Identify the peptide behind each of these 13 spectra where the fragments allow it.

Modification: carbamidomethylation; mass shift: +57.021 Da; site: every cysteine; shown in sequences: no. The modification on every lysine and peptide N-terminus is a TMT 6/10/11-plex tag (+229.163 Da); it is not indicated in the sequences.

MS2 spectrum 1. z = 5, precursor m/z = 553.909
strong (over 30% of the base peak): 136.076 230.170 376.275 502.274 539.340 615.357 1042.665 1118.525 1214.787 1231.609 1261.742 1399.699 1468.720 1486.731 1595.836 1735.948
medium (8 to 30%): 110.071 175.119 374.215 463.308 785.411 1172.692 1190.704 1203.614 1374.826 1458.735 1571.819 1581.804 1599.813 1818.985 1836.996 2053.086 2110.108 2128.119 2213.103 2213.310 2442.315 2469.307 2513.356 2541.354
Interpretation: AQQNNVEHKVETFSGVYK
How sure: 90%
Matched intensity: 26%; Species: Homo sapiens; Residues whose order the peaks leave open: A1-N5, V6-E11, F13-G15
Matched peaks: 376.275 = y(1), 539.340 = y(2), 785.411 = b(5), 1735.948 = b(11), 1836.996 = b(12), 2128.119 = b(15), 1818.985 = b(12)-H2O, 2053.086 = b(14)-H2O, 2110.108 = b(15)-H2O, 110.071 = imm(H), 136.076 = imm(Y), 230.170 = whole tag

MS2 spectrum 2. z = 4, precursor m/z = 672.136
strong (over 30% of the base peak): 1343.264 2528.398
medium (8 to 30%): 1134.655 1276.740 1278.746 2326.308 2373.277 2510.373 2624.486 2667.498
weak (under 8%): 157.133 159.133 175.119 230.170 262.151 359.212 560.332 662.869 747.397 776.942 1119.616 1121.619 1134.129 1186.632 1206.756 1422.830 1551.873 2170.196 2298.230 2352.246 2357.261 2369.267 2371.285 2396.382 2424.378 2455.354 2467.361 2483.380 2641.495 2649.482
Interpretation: EGVKFDESEKTKESR
How sure: 90%
Matched intensity: 35%; Species: Homo sapiens; Residues whose order the peaks leave open: G2-D6, S8-E9, K10-E13
Matched peaks: 175.119 = y(1), 262.151 = y(2), 1206.756 = y(6), 1422.830 = y(8), 1551.873 = y(9), 359.212 = b(1), 1134.655 = b(6), 2424.378 = b(13), 2396.382 = a(13), 1343.264 = parent++, 230.170 = whole tag

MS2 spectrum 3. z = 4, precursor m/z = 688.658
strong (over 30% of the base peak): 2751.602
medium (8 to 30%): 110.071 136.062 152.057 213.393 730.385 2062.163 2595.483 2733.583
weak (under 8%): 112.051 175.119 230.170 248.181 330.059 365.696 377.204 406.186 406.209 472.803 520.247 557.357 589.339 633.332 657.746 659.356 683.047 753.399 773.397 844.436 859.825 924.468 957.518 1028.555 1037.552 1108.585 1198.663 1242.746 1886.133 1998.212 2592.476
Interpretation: IKERVEEKEGIPPQQQR
How sure: 60%
Matched peaks: 175.119 = y(1), 753.399 = y(6), 377.204 = y(6)++, 1886.133 = b(10), 859.825 = b(16)+++, 2751.602 = parent, 230.170 = whole tag

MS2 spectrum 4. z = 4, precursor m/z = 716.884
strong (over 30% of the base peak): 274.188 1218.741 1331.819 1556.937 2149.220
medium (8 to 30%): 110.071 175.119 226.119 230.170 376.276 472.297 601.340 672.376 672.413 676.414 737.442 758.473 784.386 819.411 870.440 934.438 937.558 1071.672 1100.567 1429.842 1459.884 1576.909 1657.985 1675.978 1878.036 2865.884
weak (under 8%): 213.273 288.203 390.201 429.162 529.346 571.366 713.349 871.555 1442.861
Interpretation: IEEAM(+15.99)DGSETPQLFTVLPEKR
How sure: 99%
Matched intensity: 50%; Species: Homo sapiens; Residues whose order the peaks leave open: I1-E2, G7-E9, T15-V16, P18-K20
Matched peaks: 175.119 = y(1), 758.473 = y(4), 871.555 = y(5), 1071.672 = y(7), 1218.741 = y(8), 1331.819 = y(9), 1459.884 = y(10), 1556.937 = y(11), 1657.985 = y(12), 472.297 = b(2), 601.340 = b(3), 672.376 = b(4), 819.411 = b(5), 934.438 = b(6), 1442.861 = y(10)-NH3, 870.440 = b(6)-CH4SO, 226.119 = int. PQ, 230.170 = whole tag

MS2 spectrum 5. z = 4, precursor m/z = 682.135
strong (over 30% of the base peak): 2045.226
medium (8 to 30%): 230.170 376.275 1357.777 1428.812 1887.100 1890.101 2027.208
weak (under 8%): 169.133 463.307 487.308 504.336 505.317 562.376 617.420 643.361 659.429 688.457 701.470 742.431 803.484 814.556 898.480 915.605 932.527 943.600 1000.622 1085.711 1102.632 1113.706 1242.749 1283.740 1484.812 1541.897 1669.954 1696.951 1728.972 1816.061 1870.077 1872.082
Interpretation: INGEVSSISSKFETEPVSK
How sure: 90%
Matched intensity: 13%; Species: Homo sapiens; Residues whose order the peaks leave open: I1-E4, S6-I8, S9-E15
Matched peaks: 376.275 = y(1), 463.307 = y(2), 562.376 = y(3), 659.429 = y(4), 1696.951 = y(11), 643.361 = b(4), 742.431 = b(5), 898.480 = b(7)-H2O, 230.170 = whole tag

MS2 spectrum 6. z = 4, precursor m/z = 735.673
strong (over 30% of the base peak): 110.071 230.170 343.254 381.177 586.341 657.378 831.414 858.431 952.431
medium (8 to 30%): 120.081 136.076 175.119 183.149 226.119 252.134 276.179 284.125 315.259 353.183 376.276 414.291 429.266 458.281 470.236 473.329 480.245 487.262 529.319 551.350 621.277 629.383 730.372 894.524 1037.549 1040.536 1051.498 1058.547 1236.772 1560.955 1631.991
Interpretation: LPPEKVNPLGGAVALGHPLGCTGAR
How sure: 90%
Matched intensity: 37%; Species: Homo sapiens; Residues whose order the peaks leave open: P2-N7, P8-G11, V13-H17, P18-L19, G20-A24
Matched peaks: 175.119 = y(1), 621.277 = y(6), 831.414 = y(8), 343.254 = b(1), 1236.772 = b(7), 1560.955 = b(11), 1631.991 = b(12), 315.259 = a(1), 894.524 = int. PPEKVN, 110.071 = imm(H), 230.170 = whole tag

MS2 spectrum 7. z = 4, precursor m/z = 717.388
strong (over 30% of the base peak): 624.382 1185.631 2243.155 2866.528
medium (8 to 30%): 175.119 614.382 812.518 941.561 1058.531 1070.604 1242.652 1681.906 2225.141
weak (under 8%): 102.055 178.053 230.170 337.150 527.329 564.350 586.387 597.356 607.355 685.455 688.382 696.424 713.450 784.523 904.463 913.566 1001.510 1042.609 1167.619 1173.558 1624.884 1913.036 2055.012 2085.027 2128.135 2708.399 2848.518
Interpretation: RVEVVEEDGPSEKSQDPPALAR
How sure: 99%
Matched intensity: 89%; Species: Homo sapiens; Residues whose order the peaks leave open: R1-E3, P10-K13, S14-Q15, P18-A21
Matched peaks: 175.119 = y(1), 527.329 = y(5), 624.382 = y(6), 1624.884 = y(13), 1681.906 = y(14), 2055.012 = y(17), 614.382 = b(3), 713.450 = b(4), 812.518 = b(5), 941.561 = b(6), 1070.604 = b(7), 1185.631 = b(8), 1242.652 = b(9), 1913.036 = b(13), 2128.135 = b(15), 2243.155 = b(16), 607.355 = y(6)-NH3, 597.356 = b(3)-NH3, 696.424 = b(4)-NH3, 1167.619 = b(8)-H2O, 2225.141 = b(16)-H2O, 586.387 = a(3), 685.455 = a(4), 784.523 = a(5), 913.566 = a(6), 1042.609 = a(7), 2866.528 = parent, 688.382 = int. KSQD, 102.055 = imm(E), 230.170 = whole tag

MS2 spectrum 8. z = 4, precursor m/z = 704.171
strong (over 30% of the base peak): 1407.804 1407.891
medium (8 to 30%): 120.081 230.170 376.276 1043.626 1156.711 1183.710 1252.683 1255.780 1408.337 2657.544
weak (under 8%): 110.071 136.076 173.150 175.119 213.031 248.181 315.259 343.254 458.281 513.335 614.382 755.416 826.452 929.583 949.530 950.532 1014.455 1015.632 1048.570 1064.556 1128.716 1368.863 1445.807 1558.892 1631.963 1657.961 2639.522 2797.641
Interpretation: DKLNNLVLFDKATYDK
How sure: 99%
Matched intensity: 36%; Species: Homo sapiens; Residues whose order the peaks leave open: D1-N4, F9-D10, T13-D15
Matched peaks: 376.276 = y(1), 755.416 = y(4), 826.452 = y(5), 1183.710 = y(6), 1445.807 = y(8), 1558.892 = y(9), 1657.961 = y(10), 929.583 = b(4), 1043.626 = b(5), 1156.711 = b(6), 1255.780 = b(7), 1368.863 = b(8), 1015.632 = a(5), 1128.716 = a(6), 120.081 = imm(F), 136.076 = imm(Y), 230.170 = whole tag

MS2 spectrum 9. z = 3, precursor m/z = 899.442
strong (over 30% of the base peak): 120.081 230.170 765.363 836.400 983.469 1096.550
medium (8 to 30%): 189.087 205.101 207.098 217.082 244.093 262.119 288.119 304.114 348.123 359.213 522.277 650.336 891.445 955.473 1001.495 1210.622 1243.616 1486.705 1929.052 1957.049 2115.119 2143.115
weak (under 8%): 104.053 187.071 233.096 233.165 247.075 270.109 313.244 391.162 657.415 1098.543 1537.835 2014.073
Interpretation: EYQDAFLFNELKGETMDTS
How sure: 99%
Matched intensity: 95%; Species: Homo sapiens; Residues whose order the peaks leave open: N9-E10, L11-K12, T15-D17, T18-S19
Matched peaks: 207.098 = y(2), 1210.622 = y(9), 359.213 = b(1), 522.277 = b(2), 650.336 = b(3), 765.363 = b(4), 836.400 = b(5), 983.469 = b(6), 1096.550 = b(7), 1243.616 = b(8), 1486.705 = b(10), 1957.049 = b(12), 2014.073 = b(13), 2143.115 = b(14), 189.087 = y(2)-H2O, 304.114 = y(3)-H2O, 955.473 = a(6), 1929.052 = a(12), 2115.119 = a(14), 187.071 = int. DA, 205.101 = int. TM-CO, 217.082 = int. DT, 233.096 = int. TM, 244.093 = int. QD, 247.075 = int. MD, 262.119 = int. FN, 270.109 = int. GET-H2O, 288.119 = int. GET, 348.123 = int. TMD, 391.162 = int. FNE, 657.415 = int. ELKG, 104.053 = imm(M), 120.081 = imm(F), 230.170 = whole tag

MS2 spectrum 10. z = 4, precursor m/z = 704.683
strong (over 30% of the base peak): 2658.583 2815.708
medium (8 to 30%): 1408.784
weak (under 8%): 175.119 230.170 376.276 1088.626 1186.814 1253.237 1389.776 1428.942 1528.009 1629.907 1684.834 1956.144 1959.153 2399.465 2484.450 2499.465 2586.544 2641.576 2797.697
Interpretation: KLKELEVAEGGKAELER
How sure: 90%
Matched intensity: 63%; Species: Homo sapiens; Residues whose order the peaks leave open: K1-E4, L5-E6, A8-E9, G10-E14, L15-E16
Matched peaks: 175.119 = y(1), 1088.626 = y(8), 1629.907 = y(13), 1186.814 = b(4), 1428.942 = b(6), 1528.009 = b(7), 2399.465 = b(14), 2641.576 = b(16), 2815.708 = parent, 230.170 = whole tag

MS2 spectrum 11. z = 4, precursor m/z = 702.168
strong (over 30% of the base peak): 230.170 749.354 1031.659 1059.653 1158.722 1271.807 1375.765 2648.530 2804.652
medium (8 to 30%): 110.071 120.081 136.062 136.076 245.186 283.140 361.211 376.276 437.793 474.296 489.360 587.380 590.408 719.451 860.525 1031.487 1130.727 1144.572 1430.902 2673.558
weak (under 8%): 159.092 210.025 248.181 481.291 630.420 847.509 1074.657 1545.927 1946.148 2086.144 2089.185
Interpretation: KSADTLWDIQKDLKDL
How sure: 90%
Matched intensity: 19%; Species: Homo sapiens; Residues whose order the peaks leave open: K1-D4, I9-D12, L13-L16
Matched peaks: 1430.902 = y(8), 1545.927 = y(9), 1946.148 = y(12), 860.525 = b(4), 481.291 = b(5)++, 1074.657 = b(6), 1375.765 = b(8), 2089.185 = b(12), 159.092 = imm(W), 230.170 = whole tag

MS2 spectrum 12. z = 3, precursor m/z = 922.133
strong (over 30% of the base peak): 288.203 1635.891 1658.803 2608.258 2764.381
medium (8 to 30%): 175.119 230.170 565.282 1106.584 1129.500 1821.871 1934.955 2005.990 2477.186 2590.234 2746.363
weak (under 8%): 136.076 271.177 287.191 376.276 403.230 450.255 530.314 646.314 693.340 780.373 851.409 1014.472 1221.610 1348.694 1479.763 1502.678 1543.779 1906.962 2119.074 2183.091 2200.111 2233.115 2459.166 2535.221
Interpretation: GYDQSAYDGKDYIALNEDLR
How sure: 99%
Matched intensity: 86%; Species: Homo sapiens; Residues whose order the peaks leave open: G9-K10
Matched peaks: 175.119 = y(1), 288.203 = y(2), 403.230 = y(3), 646.314 = y(5), 1106.584 = y(9), 1221.610 = y(10), 1635.891 = y(12), 2200.111 = y(17), 287.191 = b(1), 450.255 = b(2), 565.282 = b(3), 693.340 = b(4), 780.373 = b(5), 851.409 = b(6), 1014.472 = b(7), 1129.500 = b(8), 1543.779 = b(10), 1658.803 = b(11), 1821.871 = b(12), 1934.955 = b(13), 2005.990 = b(14), 2119.074 = b(15), 2233.115 = b(16), 2477.186 = b(18), 271.177 = y(2)-NH3, 2183.091 = y(17)-NH3, 2459.166 = b(18)-H2O, 1906.962 = a(13), 2764.381 = parent, 530.314 = int. DGK, 136.076 = imm(Y), 230.170 = whole tag

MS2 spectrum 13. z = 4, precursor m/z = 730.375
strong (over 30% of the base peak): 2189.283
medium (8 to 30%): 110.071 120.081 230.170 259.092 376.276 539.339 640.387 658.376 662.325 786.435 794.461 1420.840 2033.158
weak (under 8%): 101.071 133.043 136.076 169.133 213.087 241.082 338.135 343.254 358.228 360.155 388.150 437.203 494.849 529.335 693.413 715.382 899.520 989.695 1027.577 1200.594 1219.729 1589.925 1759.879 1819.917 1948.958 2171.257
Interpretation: IWEQIQPDLHTNDECVATYK
How sure: 99%
Matched intensity: 37%; Species: Homo sapiens; Residues whose order the peaks leave open: P7-D13, C15-A17
Matched peaks: 376.276 = y(1), 539.339 = y(2), 640.387 = y(3), 343.254 = b(1), 529.335 = b(2), 658.376 = b(3), 786.435 = b(4), 899.520 = b(5), 1027.577 = b(6), 1819.917 = b(13), 1948.958 = b(14), 693.413 = y(4)-H2O, 101.071 = imm(Q), 110.071 = imm(H), 133.043 = imm(C(cam)), 136.076 = imm(Y), 230.170 = whole tag

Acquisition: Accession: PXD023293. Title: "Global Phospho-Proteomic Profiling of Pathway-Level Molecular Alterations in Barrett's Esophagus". This one is from Homo sapiens. Pilot study mapping proteome and phosphoproteome changes in Barrett's esophagus lesions versus paired adjacent normal squamous tissue and biopsies from non-Barrett's patients. Two cohorts of ten biopsies each (discovery, deeply fractionated; validation, shallow) were TMT-multiplexed, with phosphopeptide enrichment. Digestion: trypsin. Recorded on Q Exactive HF-X. Fragment m/z values are singly charged equivalents where a charge could be assigned, and as recorded otherwise.